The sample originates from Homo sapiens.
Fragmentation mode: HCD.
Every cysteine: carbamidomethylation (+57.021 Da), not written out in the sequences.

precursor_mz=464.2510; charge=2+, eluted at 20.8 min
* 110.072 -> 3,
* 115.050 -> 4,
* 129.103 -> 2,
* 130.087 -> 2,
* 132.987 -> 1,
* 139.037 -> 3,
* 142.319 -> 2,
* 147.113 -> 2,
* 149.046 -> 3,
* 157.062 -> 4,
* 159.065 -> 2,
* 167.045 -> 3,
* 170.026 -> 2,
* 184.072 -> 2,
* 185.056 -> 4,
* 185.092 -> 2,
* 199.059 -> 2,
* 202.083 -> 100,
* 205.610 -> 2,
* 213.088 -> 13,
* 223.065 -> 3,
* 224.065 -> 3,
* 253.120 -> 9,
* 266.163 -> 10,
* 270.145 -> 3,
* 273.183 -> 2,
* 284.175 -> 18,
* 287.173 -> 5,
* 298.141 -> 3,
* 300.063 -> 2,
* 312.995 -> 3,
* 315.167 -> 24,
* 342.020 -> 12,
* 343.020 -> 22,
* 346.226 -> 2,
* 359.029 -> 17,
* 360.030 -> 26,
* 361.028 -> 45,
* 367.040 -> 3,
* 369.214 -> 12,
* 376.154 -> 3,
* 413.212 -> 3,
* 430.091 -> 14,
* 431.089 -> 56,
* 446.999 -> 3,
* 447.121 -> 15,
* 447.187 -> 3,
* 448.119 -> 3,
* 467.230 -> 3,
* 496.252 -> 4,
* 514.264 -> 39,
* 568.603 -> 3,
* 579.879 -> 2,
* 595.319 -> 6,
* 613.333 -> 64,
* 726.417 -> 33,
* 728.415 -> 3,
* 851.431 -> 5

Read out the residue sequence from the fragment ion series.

With m/z 464.2510 and charge 2+, the precursor has a neutral mass of 926.487 Da.

Series: y; read from: C-terminus; start: water plus a proton (19.018):
y1 147.113: +128.095 = K
y2 284.175: +137.062 = H
y3 413.212: +129.037 = E
y4 514.264: +101.052 = T
y5 613.333: +99.069 = V
y6 726.417: +113.084 = L/I
Step from the final y ion to the whole peptide (MH+): 201.08 = a gap that may be N + S (this step gives no order)

b series from the N-terminal end, starting value H+ (1.007):
b2 202.083: +201.076 = a gap that may be N + S (this step gives no order)
b3 315.167: +113.084 = L/I

Combined: [201.076 Da]LVTEHK. These steps give only the mass of each gap. Read L as L or I.

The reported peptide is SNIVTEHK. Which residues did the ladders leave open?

The gap of 201.076 is SN, calculated 201.075.
Whole peptide: calculated 926.482 Da, measured 926.487.

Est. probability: 0.99
Annotated peaks:
  110.072 imm H
  129.103 y1-H2O
  130.087 y1-NH3
  147.113 y1
  184.072 b2-H2O
  185.056 b2-NH3
  202.083 b2
  266.163 y2-H2O
  284.175 y2
  287.173 a3
  298.141 b3-NH3
  315.167 b3
  413.212 y3
  467.230 int. VTEH
  496.252 y4-H2O
  514.264 y4
  595.319 y5-H2O
  613.333 y5
  726.417 y6